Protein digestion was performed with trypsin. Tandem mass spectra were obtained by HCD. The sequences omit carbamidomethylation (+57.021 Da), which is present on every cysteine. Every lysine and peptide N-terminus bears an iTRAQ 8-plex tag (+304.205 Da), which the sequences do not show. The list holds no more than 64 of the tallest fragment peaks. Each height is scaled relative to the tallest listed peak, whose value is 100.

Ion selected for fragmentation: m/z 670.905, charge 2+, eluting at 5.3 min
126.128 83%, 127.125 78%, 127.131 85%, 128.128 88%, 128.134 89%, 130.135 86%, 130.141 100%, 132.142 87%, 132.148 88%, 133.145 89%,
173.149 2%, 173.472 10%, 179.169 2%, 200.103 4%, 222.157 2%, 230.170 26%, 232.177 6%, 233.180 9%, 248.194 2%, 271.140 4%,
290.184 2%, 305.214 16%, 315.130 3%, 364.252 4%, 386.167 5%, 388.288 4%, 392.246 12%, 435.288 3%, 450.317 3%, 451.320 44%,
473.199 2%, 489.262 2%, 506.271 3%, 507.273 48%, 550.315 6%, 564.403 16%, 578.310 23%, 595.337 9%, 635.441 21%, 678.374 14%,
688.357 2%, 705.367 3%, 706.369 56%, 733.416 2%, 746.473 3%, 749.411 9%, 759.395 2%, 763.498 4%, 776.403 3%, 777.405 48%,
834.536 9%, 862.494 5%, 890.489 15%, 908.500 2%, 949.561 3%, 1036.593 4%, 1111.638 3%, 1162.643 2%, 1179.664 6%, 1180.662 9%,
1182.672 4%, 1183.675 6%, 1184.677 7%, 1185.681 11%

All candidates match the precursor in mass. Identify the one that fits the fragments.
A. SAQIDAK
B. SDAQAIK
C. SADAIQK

Result: B, SDAQAIK. Per candidate, the matched b and y ions number 4 for A, 12 for B and 6 for C.

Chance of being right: 0.99
Assignments:
y1	451.320
y2	564.403
y3	635.441
y4	763.498
y5	834.536
y6	949.561
b1	392.246
b2	507.273
b3	578.310
b4	706.369
b5	777.405
b6	890.489
y4-NH3	746.473
b2-H2O	489.262
b4-H2O	688.357
b5-H2O	759.395
a1	364.252
a3	550.315
a4	678.374
a5	749.411
a6	862.494
int. AQA	271.140
int. DAQ	315.130
int. DAQA	386.167
intact tag	305.214